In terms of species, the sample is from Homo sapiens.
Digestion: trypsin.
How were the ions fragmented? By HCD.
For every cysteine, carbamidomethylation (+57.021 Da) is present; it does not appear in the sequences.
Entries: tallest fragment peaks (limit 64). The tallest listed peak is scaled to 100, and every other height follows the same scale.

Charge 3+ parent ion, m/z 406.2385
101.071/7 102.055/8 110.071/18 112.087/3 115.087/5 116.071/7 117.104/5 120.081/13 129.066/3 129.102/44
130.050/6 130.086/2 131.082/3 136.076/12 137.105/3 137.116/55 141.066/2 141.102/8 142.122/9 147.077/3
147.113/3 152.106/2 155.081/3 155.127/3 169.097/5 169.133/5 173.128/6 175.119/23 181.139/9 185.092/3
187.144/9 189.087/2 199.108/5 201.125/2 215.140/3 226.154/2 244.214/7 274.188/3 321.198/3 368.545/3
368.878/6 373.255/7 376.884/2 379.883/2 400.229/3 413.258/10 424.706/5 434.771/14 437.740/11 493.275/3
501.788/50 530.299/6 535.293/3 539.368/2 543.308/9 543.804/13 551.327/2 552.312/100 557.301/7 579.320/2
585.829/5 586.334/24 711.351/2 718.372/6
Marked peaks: 175.119 = y1 +R, 274.188 = y2 +V, 373.255 = y3 +V, 718.372 = y6 +SEE, 437.740 = y7^2+ +R, 501.788 = y8^2+ +K, 552.312 = y9^2+ +T, 368.545 = y9^3+, 215.140 = b2 +LT, 493.275 = y8-NH3^2+, 543.308 = y9-H2O^2+, 543.804 = y9-NH3^2+, 187.144 = a2, 102.055 = imm(E), 112.087 = imm(R-NH3)
Best hit: LTKRSEEVVR 99%
PTMs: none
Theoretical neutral mass: 1215.6935 Da
Backbone bonds with an ion: 7 of 9
Organism: Homo sapiens
Observed mass: 1215.694 Da
Residues whose order the peaks leave open: S5-E7